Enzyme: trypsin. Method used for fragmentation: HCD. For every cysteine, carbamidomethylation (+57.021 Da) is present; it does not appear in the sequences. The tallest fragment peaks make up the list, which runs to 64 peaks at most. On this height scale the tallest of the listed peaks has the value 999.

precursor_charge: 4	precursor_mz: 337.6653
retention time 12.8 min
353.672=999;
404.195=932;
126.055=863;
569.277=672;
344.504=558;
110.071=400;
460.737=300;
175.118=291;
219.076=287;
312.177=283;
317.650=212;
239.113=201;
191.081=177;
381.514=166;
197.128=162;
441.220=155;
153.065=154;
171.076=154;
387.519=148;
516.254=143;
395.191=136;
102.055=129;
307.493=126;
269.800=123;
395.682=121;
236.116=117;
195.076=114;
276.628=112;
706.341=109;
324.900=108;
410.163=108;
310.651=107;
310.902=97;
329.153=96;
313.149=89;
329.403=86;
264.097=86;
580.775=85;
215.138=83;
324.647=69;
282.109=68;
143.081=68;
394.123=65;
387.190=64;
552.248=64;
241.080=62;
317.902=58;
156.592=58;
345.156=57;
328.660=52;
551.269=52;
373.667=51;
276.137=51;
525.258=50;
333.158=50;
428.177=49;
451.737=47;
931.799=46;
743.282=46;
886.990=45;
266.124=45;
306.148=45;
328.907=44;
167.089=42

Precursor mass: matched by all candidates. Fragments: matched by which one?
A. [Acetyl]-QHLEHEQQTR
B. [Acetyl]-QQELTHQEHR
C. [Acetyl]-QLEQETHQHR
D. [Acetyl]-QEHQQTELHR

B ([Acetyl]-QQELTHQEHR).

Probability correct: 0.99
What each peak is:
m/z 102.06: imm. E
m/z 110.07: imm. H
m/z 143.08: a1
m/z 156.59: y2^2
m/z 171.08: b1
m/z 175.12: y1
m/z 197.13: internal LT-H2O
m/z 215.14: internal LT
m/z 236.12: y5^3
m/z 239.11: internal TH
m/z 266.12: internal HQ
m/z 269.80: y6^3
m/z 276.14: y4-H2O^2
m/z 276.63: y4-NH3^2
m/z 282.11: b2-NH3
m/z 307.49: y7^3
m/z 312.18: y2
m/z 333.16: prec-H2O^4
m/z 345.16: y5-NH3^2
m/z 353.67: y5^2
m/z 395.19: y6-H2O^2
m/z 395.68: y6-NH3^2
m/z 404.20: y6^2
m/z 410.16: b3-H2O
m/z 428.18: b3
m/z 441.22: y3
m/z 460.74: y7^2
m/z 516.25: y8-H2O^2
m/z 525.26: y8^2
m/z 551.27: y4-H2O
m/z 552.25: y4-NH3
m/z 569.28: y4
m/z 580.78: y9-NH3^2
m/z 706.34: y5